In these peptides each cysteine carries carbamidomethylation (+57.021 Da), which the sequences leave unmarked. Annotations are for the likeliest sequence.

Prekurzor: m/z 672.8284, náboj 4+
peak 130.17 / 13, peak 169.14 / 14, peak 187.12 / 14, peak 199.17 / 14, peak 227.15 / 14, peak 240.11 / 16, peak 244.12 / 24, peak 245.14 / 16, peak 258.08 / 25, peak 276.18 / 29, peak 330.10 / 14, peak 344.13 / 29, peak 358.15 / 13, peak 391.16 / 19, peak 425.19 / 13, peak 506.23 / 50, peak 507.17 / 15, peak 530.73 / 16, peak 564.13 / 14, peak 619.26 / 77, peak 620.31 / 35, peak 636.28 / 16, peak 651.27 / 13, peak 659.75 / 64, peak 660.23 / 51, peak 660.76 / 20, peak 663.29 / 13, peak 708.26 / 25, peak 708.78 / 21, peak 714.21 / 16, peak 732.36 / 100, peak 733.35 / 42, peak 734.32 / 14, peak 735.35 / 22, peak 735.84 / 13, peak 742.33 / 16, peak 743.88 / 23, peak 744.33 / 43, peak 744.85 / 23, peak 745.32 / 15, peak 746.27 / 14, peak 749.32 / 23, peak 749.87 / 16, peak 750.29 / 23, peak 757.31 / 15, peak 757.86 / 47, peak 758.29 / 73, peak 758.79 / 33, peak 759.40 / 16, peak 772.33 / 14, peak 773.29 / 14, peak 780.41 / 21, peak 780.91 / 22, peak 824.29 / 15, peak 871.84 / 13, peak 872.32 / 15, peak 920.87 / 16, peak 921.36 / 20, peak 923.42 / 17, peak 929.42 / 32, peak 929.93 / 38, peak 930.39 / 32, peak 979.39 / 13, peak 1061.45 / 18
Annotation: 276.18 y2 +EK, 391.16 y3 +D, 506.23 y4 +D, 619.26 y5 +L, 732.36 y6 +L, 1061.45 y9 +DDV, 244.12 b2 +GW, 824.29 b7, 923.42 b8 +V, 530.73 b9^2 +H, 659.75 b12^2 +SNG, 708.26 b13^2 +P, 758.29 b14^2 +V, 929.42 b17^2 +LDD, 507.17 y4 13C, 620.31 y5 13C, 733.35 y6 13C
Rank 1: GWLNHDTVHSNGPVLDDVLLDDEK
Certainty: 0.99
PTMs: none
Formula: C117H178N32O41
Protein: glutamate synthase (ferredoxin) (Tery_0466, Q119A1)
Location: 1261-1284
Precursor neutral mass: 2687.284 Da
Residues the ladder does not order: G1-W2, L3-T7, S10-G12, E23-K24

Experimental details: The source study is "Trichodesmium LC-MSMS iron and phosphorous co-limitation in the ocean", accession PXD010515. The sample under study is from Trichodesmium erythraeum IMS101. Proteolysis was carried out with trypsin. Instrument | Orbitrap Fusion. Fragment tolerance: 0.5 m/z.